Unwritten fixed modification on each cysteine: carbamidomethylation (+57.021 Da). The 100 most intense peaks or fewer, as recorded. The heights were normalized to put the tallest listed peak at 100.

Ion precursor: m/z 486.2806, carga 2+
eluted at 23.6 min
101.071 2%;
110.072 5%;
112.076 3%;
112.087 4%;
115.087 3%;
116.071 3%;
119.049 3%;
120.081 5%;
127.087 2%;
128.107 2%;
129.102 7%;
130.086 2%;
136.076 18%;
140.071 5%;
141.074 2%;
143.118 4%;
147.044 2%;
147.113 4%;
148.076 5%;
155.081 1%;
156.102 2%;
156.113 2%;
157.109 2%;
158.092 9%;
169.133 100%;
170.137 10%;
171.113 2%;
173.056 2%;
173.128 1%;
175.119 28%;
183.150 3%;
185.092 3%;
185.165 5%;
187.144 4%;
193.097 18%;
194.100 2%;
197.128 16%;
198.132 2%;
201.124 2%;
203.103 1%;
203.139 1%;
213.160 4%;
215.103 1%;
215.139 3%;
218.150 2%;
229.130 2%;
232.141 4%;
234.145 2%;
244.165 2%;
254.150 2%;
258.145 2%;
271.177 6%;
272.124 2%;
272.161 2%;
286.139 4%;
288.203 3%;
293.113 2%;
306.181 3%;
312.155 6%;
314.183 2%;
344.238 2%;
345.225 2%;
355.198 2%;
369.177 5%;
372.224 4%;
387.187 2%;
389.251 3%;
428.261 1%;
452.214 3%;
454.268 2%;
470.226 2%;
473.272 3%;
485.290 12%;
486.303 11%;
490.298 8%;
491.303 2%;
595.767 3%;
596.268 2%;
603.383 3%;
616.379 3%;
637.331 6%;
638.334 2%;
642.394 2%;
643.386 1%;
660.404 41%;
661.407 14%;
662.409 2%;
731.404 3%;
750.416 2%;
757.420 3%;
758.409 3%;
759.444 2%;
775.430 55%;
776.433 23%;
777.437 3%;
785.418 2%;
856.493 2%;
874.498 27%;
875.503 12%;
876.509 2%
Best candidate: PVDGLTTLR - secure
Modified residues: none; Chemical formula: C42H74N12O14; Calculated monoisotopic mass: 970.5447 Da; Precursor mass error: +2.0 ppm; Explained intensity: 69%; Taxon: Equus caballus; Precursor neutral mass: 970.547 Da
Explained peaks: 169.133 = a2, 775.430 = y7, 660.404 = y6, 175.119 = y1, 874.498 = y8, 776.433 = y7 isotope, 197.128 = b2, 661.407 = y6 isotope, 875.503 = y8 isotope, 170.137 = a2 isotope, 158.092 = y1-NH3, 490.298 = y4, 312.155 = b3, 271.177 = y2-NH3, 369.177 = b4, 372.224 = y3-NH3, 112.087 = imm. R-NH3, 286.139 = int DGL, 143.118 = int GL-CO, 187.144 = int LT-CO, 777.437 = y7 2nd isotope, 185.092 = int TT-H2O, 473.272 = y4-NH3, 215.139 = int LT, 389.251 = y3, 758.409 = y7-NH3, 757.420 = y7-H2O, 288.203 = y2, 603.383 = y5, 491.303 = y4 isotope, 171.113 = int GL, 876.509 = y8 2nd isotope, 157.109 = y1-H2O, 856.493 = y8-H2O, 272.161 = int GLT, 387.187 = int DGLT, 662.409 = y6 2nd isotope, 173.056 = int DG, 254.150 = int GLT-H2O, 272.124 = int VDG, 198.132 = b2 isotope, 642.394 = y6-H2O, 215.103 = int VD, 203.103 = int TT

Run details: The sample was sourced from Equus caballus. Conditions of this sample: material: synovial fluid; extract: ProteoMiner depleted. For digestion, trypsin was used. Instrument of acquisition: Q Exactive.